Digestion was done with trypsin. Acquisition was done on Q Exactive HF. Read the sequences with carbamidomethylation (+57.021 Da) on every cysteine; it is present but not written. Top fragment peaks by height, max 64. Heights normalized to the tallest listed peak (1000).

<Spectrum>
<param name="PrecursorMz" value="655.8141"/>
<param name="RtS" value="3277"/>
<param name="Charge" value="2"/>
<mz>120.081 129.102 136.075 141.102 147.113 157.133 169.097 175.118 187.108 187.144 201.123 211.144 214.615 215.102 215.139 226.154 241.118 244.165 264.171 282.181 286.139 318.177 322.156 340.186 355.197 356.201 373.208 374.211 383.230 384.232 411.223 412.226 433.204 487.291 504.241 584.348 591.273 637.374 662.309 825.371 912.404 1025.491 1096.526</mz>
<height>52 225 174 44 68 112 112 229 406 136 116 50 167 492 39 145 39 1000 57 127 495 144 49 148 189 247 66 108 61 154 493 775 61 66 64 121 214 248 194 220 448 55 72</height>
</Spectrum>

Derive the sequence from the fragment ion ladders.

The neutral mass of the precursor (m/z 655.8141, 2+) is 1309.614 Da.

The y-ion series, read from the C-terminus, with a start of 19.018 (water plus a proton):
y1 147.113: +128.095 = K
y 318.177: +171.064 = perhaps G + N (order unknown)
y 433.204: +115.027 = maybe D
y 504.241: +71.037 = A
y 591.273: +87.032 = S
y 662.309: +71.036 = A
y 825.371: +163.062 = Y
y 912.404: +87.033 = S
y 1025.491: +113.087 = L/I
y 1096.526: +71.035 = A
Final y -> MH+: 214.09 = perhaps D + V (order unknown)

Take a proton (1.007) as the start and read the b series from the N-terminus:
b2 215.102: +214.095 = perhaps D + V (order unknown)
b3 286.139: +71.037 = A

Sequence with mass gaps: {214.095}ALSYASA{115.027}{171.064}K. L is written for L/I.

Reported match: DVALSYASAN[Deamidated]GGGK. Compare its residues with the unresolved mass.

214.095 = DV (calculated 214.095)
115.027 = N[Deamidated] (calculated 115.027)
171.064 = GGG (calculated 171.064)
Calculated mass 1309.615 Da; observed 1309.614 Da.

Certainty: 99%
Matched peaks: 286.139 b3 | 215.102 b2 | 912.404 y10 | 187.108 a2 | 129.102 y1-H2O | 825.371 y9 | 591.273 y7 | 662.309 y8 | 136.075 imm(Y) | 318.177 y4 | 1096.526 y12 | 147.113 y1 | 504.241 y6 | 433.204 y5 | 1025.491 y11